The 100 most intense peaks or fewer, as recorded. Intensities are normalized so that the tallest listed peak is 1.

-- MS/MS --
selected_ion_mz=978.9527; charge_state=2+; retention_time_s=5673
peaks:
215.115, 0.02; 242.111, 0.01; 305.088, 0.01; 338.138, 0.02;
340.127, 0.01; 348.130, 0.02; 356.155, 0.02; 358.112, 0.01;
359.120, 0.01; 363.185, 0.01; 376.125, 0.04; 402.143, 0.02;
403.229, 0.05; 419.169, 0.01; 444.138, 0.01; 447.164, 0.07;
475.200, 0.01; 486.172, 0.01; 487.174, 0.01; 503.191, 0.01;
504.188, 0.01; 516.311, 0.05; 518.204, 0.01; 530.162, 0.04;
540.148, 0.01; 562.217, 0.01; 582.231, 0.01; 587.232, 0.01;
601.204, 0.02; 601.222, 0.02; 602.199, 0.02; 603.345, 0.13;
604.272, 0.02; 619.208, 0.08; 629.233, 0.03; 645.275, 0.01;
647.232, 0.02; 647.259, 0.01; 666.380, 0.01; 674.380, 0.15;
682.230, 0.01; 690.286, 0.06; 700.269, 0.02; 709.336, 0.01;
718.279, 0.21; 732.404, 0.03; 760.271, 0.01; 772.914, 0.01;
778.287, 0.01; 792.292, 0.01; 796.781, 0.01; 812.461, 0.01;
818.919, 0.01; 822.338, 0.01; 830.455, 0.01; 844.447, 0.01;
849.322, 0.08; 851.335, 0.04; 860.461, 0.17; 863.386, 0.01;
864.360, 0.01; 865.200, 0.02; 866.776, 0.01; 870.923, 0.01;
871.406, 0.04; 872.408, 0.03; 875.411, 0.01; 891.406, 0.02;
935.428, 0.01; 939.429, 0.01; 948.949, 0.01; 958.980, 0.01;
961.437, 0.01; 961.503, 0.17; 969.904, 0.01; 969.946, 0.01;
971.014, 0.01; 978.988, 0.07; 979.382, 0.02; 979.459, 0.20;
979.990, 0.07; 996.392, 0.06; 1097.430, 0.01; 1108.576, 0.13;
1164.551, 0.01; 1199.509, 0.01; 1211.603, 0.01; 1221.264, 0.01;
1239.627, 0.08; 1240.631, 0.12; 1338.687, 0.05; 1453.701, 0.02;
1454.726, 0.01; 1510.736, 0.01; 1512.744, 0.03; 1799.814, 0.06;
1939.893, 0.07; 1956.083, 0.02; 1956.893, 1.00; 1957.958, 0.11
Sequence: ASGC[Carbamidomethyl]AGDVMFTWASLLDR (very strong)
Modifications: carbamidomethylation on C4
Error: +2.0 ppm
Explained intensity: 67%
Cleavages seen: 13 of 17
From protein: Vascular cell adhesion protein 1 isoform X1 (LOC106598299, A0A1S3QXK6)
Peak annotations: 403.23 [y3], 516.31 [y4], 603.35 [y5], 674.38 [y6], 860.46 [y7], 961.50 [y8], 1108.58 [y9], 1239.63 [y10], 1338.69 [y11], 1453.70 [y12], 1510.74 [y13], 871.41 [y15^2], 376.13 [b4], 447.16 [b5], 504.19 [b6], 619.21 [b7], 718.28 [b8], 849.32 [b9], 996.39 [b10], 1097.43 [b11], 891.41 [y16-17^2], 358.11 [b4-18], 486.17 [b6-18], 601.20 [b7-18], 700.27 [b8-18], 348.13 [a4], 419.17 [a5], 690.29 [a8], 969.95 [p-18^2], 1956.89 [p], 1240.63 [y10 M+1]

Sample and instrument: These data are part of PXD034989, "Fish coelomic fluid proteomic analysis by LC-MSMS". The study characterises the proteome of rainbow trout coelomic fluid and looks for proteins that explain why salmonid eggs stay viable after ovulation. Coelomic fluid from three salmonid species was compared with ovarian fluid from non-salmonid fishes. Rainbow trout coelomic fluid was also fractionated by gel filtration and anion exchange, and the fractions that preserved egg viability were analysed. The protein sample was treated with trypsin for digestion. Measurements were performed with timsTOF Pro as the instrument.